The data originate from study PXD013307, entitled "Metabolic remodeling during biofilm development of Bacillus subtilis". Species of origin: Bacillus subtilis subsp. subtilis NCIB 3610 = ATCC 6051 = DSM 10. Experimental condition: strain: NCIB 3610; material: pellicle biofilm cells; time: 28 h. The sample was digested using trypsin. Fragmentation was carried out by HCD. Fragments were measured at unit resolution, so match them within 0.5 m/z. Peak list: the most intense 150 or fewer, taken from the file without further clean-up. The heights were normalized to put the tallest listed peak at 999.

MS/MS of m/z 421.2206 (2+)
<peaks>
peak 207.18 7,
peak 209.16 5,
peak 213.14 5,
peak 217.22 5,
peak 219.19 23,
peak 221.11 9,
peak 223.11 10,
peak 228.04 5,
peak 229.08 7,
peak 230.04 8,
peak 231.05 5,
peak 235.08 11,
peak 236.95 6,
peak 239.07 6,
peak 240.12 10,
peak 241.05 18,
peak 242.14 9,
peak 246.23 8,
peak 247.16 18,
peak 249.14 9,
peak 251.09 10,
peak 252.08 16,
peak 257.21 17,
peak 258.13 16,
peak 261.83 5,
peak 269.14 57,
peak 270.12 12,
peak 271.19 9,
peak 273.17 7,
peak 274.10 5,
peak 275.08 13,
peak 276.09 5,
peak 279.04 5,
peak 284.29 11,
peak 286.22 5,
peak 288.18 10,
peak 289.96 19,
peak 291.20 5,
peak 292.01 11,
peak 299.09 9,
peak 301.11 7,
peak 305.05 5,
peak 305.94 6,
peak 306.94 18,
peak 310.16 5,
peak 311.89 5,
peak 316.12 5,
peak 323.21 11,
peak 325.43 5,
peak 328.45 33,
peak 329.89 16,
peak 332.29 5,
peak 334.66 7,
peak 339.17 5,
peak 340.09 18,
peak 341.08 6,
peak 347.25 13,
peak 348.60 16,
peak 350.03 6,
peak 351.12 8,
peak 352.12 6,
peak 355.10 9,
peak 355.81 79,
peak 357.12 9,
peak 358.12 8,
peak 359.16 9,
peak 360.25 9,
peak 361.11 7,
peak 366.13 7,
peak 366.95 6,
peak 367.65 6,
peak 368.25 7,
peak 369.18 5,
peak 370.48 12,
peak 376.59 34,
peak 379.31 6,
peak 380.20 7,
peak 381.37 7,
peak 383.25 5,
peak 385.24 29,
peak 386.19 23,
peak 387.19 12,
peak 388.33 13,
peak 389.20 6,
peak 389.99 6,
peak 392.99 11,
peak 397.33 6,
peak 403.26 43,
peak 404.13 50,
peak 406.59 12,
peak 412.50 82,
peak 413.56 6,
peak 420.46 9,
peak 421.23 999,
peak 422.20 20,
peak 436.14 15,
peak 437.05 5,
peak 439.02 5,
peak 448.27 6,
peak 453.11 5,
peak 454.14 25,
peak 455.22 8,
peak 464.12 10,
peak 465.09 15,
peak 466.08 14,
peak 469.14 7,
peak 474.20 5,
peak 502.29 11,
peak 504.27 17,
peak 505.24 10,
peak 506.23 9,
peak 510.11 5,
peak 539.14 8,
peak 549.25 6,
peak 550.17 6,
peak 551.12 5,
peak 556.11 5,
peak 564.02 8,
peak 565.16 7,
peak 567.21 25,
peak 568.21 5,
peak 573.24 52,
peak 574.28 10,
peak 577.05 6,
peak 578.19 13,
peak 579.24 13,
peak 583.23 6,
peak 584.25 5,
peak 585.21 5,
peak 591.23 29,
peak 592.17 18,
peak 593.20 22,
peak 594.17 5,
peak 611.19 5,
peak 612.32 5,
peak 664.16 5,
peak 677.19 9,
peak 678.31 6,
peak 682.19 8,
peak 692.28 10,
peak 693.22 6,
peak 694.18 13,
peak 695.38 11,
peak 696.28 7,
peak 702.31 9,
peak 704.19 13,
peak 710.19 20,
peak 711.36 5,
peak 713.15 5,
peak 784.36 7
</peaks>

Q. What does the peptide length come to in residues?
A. 7 residues in total.

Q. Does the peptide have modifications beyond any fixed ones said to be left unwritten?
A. No, none.

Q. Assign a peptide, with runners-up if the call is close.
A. MHANIQK, 0.99

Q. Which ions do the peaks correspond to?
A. a2 (241.05) | b2-H2O (251.09) | b2 (269.14) | y2 (275.08) | b3 (340.09) | y6++ (355.81) | prec-H2O++ (412.50) | b4-H2O (436.14) | b4-H2O iso1 (437.05) | b4 (454.14) | b4 iso1 (455.22) | y4 (502.29) | b5-H2O (549.25) | b5 (567.21) | b5 iso1 (568.21) | y5 (573.24) | y5 iso1 (574.28)

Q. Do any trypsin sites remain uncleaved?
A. Count: 0.

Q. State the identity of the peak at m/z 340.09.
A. Peak m/z 340.09 -> b3: the first 3 residues (MHA), charge 1+.

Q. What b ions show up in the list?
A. b2, b3, b4 and b5.